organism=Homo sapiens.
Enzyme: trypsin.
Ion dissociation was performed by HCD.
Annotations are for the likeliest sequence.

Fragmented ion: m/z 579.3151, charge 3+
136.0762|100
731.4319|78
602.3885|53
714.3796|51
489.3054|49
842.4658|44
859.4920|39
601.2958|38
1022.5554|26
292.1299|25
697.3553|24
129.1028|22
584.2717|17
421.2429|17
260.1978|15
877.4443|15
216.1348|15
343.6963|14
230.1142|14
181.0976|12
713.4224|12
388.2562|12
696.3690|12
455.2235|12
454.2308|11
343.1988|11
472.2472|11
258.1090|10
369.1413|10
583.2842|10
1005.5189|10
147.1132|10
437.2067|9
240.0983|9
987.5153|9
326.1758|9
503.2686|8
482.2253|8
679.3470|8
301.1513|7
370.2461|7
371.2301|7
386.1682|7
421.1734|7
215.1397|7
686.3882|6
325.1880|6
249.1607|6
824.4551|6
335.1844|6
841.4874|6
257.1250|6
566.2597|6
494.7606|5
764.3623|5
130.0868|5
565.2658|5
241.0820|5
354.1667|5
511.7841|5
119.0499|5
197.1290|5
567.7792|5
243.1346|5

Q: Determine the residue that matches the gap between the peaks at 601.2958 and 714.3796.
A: The residue matching the gap of 113.0838 is leucine or isoleucine (L/I), residue mass 113.0841.

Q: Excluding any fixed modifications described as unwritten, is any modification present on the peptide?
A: No, there is none to report.

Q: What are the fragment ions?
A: 136.0762: imm. Y | 731.4319: y6 | 602.3885: y5 | 714.3796: b6 | 489.3054: y4 | 842.4658: y7-NH3 | 859.4920: y7 | 601.2958: b5 | 1022.5554: y8 | 292.1299: int YQ | 697.3553: b6-NH3 | 129.1028: y1-H2O | 584.2717: b5-NH3 | 421.2429: y7-H2O++ | 260.1978: y2 | 877.4443: b7 | 216.1348: b2 | 230.1142: int TQ | 713.4224: y6-H2O | 388.2562: y3 | 696.3690: b6-H2O | 455.2235: b4-NH3 | 343.1988: int LTQ | 258.1090: int QE | 583.2842: b5-H2O | 147.1132: y1 | 240.0983: int QE-H2O | 503.2686: y8-NH3++ | 301.1513: b5++ | 370.2461: y3-H2O | 371.2301: y3-NH3 | 386.1682: int QQE | 421.1734: int YQE | 215.1397: int LT | 686.3882: a6 | 325.1880: int LTQ-H2O | 841.4874: y7-H2O | 257.1250: int QQ | 130.0868: y1-NH3 | 511.7841: y8++ | 197.1290: int LT-H2O | 567.7792: b9++ | 243.1346: int EI

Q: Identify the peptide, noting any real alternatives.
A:
#1 SKQQEIYQELTQLK - 0.99

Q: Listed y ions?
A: y1, y2, y3, y4, y5, y6, y7 and y8.

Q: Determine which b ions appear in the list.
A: b2, b5, b6, b7 and b9.